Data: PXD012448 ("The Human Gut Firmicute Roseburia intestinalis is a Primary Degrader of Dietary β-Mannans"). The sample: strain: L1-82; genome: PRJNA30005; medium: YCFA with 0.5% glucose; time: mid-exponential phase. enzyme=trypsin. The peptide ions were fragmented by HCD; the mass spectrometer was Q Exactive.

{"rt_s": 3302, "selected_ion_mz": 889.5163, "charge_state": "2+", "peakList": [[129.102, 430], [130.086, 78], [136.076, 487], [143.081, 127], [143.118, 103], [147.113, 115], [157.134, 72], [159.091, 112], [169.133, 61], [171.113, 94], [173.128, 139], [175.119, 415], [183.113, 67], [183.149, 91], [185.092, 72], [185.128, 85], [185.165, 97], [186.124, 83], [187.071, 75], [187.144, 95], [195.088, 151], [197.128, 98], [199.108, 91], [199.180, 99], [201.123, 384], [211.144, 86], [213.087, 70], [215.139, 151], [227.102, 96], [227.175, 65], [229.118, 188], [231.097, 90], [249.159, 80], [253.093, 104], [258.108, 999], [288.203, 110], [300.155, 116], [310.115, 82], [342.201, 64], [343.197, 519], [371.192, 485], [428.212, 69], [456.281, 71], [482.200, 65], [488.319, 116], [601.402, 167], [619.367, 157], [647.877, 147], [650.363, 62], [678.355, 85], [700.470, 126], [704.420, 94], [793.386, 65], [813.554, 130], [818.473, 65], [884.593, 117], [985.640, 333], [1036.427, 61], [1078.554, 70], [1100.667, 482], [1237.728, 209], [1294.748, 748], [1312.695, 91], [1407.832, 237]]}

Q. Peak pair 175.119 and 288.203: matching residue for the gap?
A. A gap of 113.084 fits leucine or isoleucine (L/I), residue mass 113.084.

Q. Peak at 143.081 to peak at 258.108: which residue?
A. The gap comes to 115.027. The residue that fits is aspartate (D), residue mass 115.027.

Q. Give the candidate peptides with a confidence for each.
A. AADIIGHDTALVISLLR (almost certain, 99%)

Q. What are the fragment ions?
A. b2+ 143.081, internal IG-CO 143.118, internal AL-CO 157.134, internal IG 171.113, internal IS-CO 173.128, y1+ 175.119, internal IS-H2O 183.113, internal AL 185.128, internal AD 187.071, internal GH 195.088, internal II-CO 199.180, internal IS 201.123, internal II 227.175, internal DI 229.118, internal HD 253.093, b3+ 258.108, y2+ 288.203, internal ADI 300.155, internal GHD 310.115, internal DII 342.201, a4+ 343.197, b4+ 371.192, y4+ 488.319, y5+ 601.402, y11++ 619.367, y12++ 647.877, a7+ 650.363, b7+ 678.355, y6+ 700.470, y13++ 704.420, b8+ 793.386, y7+ 813.554, y15++ 818.473, y8+ 884.593, y9+ 985.640, b11+ 1078.554, y10+ 1100.667, y11+ 1237.728, y12+ 1294.748, y13+ 1407.832

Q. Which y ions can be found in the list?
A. y1, y2, y4, y5, y6, y7, y8, y9, y10, y11, y12, y13 and y15.

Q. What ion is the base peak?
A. Ion b3+ is the peak at m/z 258.108: the first 3 residues (AAD), charge 1+.